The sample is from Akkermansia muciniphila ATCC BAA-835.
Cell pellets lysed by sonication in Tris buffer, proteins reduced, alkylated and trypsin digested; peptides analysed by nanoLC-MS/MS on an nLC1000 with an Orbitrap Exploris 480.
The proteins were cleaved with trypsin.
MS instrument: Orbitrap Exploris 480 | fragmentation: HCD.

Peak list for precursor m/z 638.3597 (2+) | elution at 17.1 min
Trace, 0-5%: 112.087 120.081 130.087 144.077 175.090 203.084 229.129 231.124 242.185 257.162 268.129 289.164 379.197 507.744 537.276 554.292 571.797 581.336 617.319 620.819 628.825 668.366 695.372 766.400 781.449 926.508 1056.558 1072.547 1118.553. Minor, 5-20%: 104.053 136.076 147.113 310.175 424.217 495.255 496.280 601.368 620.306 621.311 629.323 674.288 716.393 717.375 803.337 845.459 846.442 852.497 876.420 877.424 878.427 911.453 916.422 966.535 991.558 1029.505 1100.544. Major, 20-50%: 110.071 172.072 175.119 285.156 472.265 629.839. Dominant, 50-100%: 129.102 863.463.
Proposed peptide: NGLKPASIANYK
Confidence in the match: near certain, 99%
Other possibilities: none
Chemical formula: C57H94N16O17
Calculated monoisotopic mass: 1274.6983 Da
Precursor mass error: +5.1 ppm
Matched intensity: 60%
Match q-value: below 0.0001
Source protein: Integrase family protein (Amuc_1378, B2UKS9)
Organism: Akkermansia muciniphila
Neutral mass: 1274.705 Da
Stretches of unproven order: N1-G2
Assigned peaks: 129.10 = y1-H2O, 130.09 = y1-NH3, 136.08 = immonium Y, 144.08 = a2, 147.11 = y1, 172.07 = b2, 242.19 = int LK, 257.16 = a3, 268.13 = b3-NH3, 285.16 = b3, 310.18 = y2, 424.22 = y3, 495.26 = y4, 496.28 = y9++, 554.29 = int PASIAN, 581.34 = b6, 629.84 = prec-NH3++, 668.37 = b7, 695.37 = y6, 766.40 = y7, 781.45 = b8, 845.46 = y8-H2O, 846.44 = y8-NH3, 852.50 = b9, 863.46 = y8, 966.54 = b10, 991.56 = y9